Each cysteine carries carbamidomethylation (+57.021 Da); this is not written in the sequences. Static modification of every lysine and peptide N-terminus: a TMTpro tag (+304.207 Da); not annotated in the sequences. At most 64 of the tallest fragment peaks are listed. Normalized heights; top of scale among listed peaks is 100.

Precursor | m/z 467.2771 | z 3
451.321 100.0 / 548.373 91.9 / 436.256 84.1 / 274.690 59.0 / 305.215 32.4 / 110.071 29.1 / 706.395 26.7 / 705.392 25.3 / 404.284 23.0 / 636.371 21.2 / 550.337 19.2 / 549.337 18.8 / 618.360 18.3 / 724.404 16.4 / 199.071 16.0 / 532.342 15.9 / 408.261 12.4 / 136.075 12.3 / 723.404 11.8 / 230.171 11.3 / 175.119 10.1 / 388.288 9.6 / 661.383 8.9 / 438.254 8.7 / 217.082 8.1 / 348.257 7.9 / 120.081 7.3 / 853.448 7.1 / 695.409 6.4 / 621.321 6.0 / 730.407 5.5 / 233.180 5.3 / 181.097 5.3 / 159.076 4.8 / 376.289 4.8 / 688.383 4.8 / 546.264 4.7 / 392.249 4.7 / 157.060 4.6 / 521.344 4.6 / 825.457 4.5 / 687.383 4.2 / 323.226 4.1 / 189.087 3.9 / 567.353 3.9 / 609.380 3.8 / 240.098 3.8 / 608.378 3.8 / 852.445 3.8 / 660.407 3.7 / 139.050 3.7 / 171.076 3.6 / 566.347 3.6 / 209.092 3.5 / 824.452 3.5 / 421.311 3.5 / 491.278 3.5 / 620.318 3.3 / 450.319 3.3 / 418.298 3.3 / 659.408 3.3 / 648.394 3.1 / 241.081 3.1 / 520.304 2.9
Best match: MLSSEPK
Confidence: almost certain, 98%
Mods: only the fixed ones; Calculated monoisotopic mass: 1398.8038 Da; Mass error: +4.1 ppm; Explained intensity: 61%; Protein match: tRNA (adenine(58)-N(1))-methyltransferase non-catalytic subunit TRM6 (TRMT6, Q9UJA5); Taxon: Homo sapiens; Residues the ladder does not order: none
Assignments: {"int SE-CO": 189.087, "int SE-H2O": 199.071, "int SE": 217.082, "y2++": 274.690, "cleaved tag": 305.215, "a1": 408.261, "b1": 436.256, "y1": 451.321, "a2": 521.344, "y2": 548.373, "b2": 549.337, "a3": 608.378, "b3-H2O": 618.360, "b3": 636.371, "y3-H2O": 659.408, "a4": 695.409, "b4-H2O": 705.392, "b4": 723.404, "a5": 824.452, "b5": 852.445}

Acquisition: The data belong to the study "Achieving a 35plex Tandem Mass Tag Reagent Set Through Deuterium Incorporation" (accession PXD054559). The sample is from Homo sapiens. Digested with trypsin. Spectra were acquired by HCD fragmentation.